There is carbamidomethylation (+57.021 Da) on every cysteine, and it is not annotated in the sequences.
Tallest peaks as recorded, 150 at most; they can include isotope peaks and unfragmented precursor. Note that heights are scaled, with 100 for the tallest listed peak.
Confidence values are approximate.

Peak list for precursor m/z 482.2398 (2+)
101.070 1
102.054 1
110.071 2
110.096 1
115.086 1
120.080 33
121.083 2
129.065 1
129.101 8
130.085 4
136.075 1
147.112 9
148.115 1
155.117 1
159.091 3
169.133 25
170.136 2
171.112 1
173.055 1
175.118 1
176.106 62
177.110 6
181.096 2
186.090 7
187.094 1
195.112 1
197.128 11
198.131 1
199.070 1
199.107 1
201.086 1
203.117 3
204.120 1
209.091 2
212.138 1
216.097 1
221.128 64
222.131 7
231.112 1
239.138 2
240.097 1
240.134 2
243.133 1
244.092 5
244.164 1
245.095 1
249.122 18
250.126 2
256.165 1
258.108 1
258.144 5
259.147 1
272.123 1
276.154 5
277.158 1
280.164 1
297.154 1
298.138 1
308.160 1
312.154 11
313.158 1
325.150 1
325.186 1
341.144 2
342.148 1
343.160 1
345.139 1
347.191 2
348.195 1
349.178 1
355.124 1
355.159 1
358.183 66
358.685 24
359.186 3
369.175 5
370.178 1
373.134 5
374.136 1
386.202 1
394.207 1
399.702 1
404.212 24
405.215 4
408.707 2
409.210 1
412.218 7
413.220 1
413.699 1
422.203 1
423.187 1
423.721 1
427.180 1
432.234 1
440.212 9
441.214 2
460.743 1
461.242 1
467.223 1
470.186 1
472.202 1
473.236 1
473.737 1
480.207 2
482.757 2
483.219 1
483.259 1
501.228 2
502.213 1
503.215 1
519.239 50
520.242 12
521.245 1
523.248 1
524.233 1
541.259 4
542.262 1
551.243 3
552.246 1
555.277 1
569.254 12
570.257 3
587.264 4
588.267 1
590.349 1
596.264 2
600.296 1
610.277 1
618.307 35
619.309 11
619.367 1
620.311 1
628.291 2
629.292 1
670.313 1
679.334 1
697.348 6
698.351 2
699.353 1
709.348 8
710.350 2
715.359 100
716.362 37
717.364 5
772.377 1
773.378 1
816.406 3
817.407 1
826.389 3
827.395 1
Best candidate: FTPVDGAEK (0.99)
Modifications: none
Chemical formula: C43H66N10O15
Share of listed intensity explained: 80%
Precursor neutral mass: 962.465 Da
Residues whose order the peaks leave open: none
Fragment ions:
mz,ion
147.11,y1
276.15,y2
347.19,y3
404.21,y4
519.24,y5
618.31,y6
715.36,y7
358.18,y7^2+
816.41,y8
408.71,y8^2+
249.12,b2
129.10,y1-18
130.09,y1-17
258.14,y2-18
386.20,y4-18
501.23,y5-18
502.21,y5-17
600.30,y6-18
697.35,y7-18
349.18,y7-18^2+
399.70,y8-18^2+
231.11,b2-18
670.31,b7-18
221.13,a2
473.24,p-18^2+
101.07,internal GA-28
129.07,internal GA
169.13,internal PV-28
171.11,internal TP-28
173.06,internal DG
181.10,internal TP-18
197.13,internal PV
199.11,internal TP
201.09,internal AE
240.10,internal GAE-18
244.09,internal DGA
258.11,internal GAE
272.12,internal VDG
312.15,internal PVD
343.16,internal VDGA
369.18,internal PVDG
373.13,internal DGAE
440.21,internal PVDGA
569.25,internal PVDGAE
102.05,imm(E)
120.08,imm(F)
121.08,imm(F) isotope
148.12,y1 isotope
170.14,internal PV-28 isotope
198.13,internal PV isotope
222.13,a2 isotope
245.10,internal DGA isotope
250.13,b2 isotope
259.15,y2-18 isotope
277.16,y2 isotope
313.16,internal PVD isotope
348.20,y3 isotope
358.69,y7^2+ isotope
359.19,y7^2+ 2nd isotope
370.18,internal PVDG isotope
374.14,internal DGAE isotope
405.22,y4 isotope
409.21,y8^2+ isotope
441.21,internal PVDGA isotope
473.74,p-18^2+ isotope
503.22,y5-17 isotope
520.24,y5 isotope
521.25,y5 2nd isotope
570.26,internal PVDGAE isotope
619.31,y6 isotope
620.31,y6 2nd isotope
698.35,y7-18 isotope
699.35,y7-18 2nd isotope
716.36,y7 isotope
717.36,y7 2nd isotope
817.41,y8 isotope

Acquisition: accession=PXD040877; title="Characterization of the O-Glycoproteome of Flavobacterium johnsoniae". The biological source of the sample is Flavobacterium johnsoniae UW101. Enzyme: trypsin. Recorded on Orbitrap Fusion Lumos.